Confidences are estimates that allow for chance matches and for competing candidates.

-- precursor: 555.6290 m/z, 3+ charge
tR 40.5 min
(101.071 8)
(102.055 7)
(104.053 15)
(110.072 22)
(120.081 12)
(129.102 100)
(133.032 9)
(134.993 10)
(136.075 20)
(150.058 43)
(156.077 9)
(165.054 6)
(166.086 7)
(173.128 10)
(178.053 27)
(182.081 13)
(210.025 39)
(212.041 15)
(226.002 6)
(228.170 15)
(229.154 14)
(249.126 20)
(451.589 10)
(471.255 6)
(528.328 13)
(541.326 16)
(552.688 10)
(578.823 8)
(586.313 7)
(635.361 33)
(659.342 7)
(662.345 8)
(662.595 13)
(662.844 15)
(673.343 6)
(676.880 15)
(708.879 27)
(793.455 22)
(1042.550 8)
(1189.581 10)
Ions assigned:
150.058  y1 +M
249.126  y2 +V
228.170  b2 +VK
471.255  b5 +AGD
578.823  b12++
635.361  b13++ +L
708.879  b14++ +M(ox)
104.053  imm M
Peptide: VKAGDKVKAGDSLM(ox)VM
Estimated confidence: 0.90
PTMs: oxidation on M14
Formula: C70H125N19O23S2
Calculated monoisotopic mass: 1663.8637 Da
Share of listed intensity explained: 25%
Bond coverage: 6 of 15
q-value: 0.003
Taxon: Homo sapiens
Measured neutral mass: 1663.865 Da
Specificity: one end was not made by the enzyme

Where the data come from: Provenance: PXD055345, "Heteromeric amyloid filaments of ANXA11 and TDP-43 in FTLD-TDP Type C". The sample material stems from Homo sapiens. Conditions of this sample: material: prefrontal cortex, sarkosyl-insoluble filament extract; clinical group: FTLD-TDP type C; extract: sarkosyl-insoluble, chymotrypsin digest; fraction: 2. Protease for the digest: chymotrypsin. Instrument and fragmentation method: Q Exactive Plus, HCD.